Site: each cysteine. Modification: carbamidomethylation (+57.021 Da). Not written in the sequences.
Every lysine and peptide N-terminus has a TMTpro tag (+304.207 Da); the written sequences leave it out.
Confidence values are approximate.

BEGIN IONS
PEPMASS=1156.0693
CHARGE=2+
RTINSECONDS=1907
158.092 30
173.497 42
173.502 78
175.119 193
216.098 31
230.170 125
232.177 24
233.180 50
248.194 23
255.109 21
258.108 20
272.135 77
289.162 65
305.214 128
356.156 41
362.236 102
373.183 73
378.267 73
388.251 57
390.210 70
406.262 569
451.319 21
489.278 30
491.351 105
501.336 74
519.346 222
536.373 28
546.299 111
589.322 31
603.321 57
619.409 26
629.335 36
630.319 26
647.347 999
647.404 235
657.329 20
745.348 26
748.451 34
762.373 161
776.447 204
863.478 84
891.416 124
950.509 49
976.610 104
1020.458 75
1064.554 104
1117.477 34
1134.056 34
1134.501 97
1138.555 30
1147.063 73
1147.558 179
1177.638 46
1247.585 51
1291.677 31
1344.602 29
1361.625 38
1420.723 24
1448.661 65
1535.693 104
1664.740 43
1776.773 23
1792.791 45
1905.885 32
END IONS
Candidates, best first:
1. TIQESSNLNEEDTGVTNR 99%
Chemical formula: C87[13C]7H156N26[15N]2O39 | Share of listed intensity explained: 84% | Backbone bonds with an ion: 17 of 17 | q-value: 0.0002 | Residues whose order the peaks leave open: none
Labelled peaks:
158.092	y1-NH3
175.119	y1
216.098	int. TN
258.108	int. QE
272.135	y2-NH3
289.162	y2
305.214	cleaved tag
373.183	y3-NH3
378.267	a1
390.210	y3
406.262	b1
489.278	y4
491.351	a2
501.336	b2-H2O
519.346	b2
546.299	y5
619.409	a3
629.335	y6-H2O
630.319	y6-NH3
647.347	y6
647.404	b3
745.348	y7-NH3
748.451	a4
762.373	y7
776.447	b4
863.478	b5
891.416	y8
950.509	b6
1020.458	y9
1064.554	b7
1117.477	y10-NH3
1134.501	y10
1147.063	prec-H2O^2+
1147.558	prec-NH3^2+
1177.638	b8
1247.585	y11
1291.677	b9
1344.602	y12-NH3
1361.625	y12
1420.723	b10
1448.661	y13
1535.693	y14
1664.740	y15
1792.791	y16
1905.885	y17

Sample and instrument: Sample origin: Rattus norvegicus. Sample details: material: whole brain. The proteins underwent trypsin digestion. Instrument: Orbitrap Fusion (fragmentation by HCD).